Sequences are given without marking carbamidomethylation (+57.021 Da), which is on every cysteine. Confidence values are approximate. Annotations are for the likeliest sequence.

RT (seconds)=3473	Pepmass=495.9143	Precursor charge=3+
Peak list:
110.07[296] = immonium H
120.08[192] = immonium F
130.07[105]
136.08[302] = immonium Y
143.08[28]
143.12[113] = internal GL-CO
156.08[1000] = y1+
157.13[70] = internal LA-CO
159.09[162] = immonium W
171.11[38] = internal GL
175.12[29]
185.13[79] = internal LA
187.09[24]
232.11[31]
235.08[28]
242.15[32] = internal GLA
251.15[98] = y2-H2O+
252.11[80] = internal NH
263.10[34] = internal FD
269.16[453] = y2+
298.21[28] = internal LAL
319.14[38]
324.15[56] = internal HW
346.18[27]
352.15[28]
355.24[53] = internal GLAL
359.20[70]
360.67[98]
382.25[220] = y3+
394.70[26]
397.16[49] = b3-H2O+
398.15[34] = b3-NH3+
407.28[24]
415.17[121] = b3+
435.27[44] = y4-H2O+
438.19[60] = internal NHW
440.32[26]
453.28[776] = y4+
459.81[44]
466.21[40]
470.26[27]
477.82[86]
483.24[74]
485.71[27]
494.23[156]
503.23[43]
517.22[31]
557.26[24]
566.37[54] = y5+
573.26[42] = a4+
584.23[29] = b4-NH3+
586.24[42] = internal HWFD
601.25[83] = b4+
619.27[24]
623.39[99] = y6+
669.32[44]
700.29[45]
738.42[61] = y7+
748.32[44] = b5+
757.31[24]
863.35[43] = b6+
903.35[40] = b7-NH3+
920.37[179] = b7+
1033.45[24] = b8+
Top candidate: YNHWFDGLALLH
Confidence in the match: 99%
Next best: none
Precursor mass error: +0.7 ppm
Share of listed intensity explained: 80%
Bond coverage: 9 of 11
From protein: Beta,beta-carotene 15,15'-dioxygenase (BCO1, Q9HAY6)
Location: 47-58
Protein's organism: Homo sapiens
Precursor neutral mass: 1484.721 Da
Residues the ladder does not order: Y1-H3

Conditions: The material is from Homo sapiens. Fragmentation mode: HCD.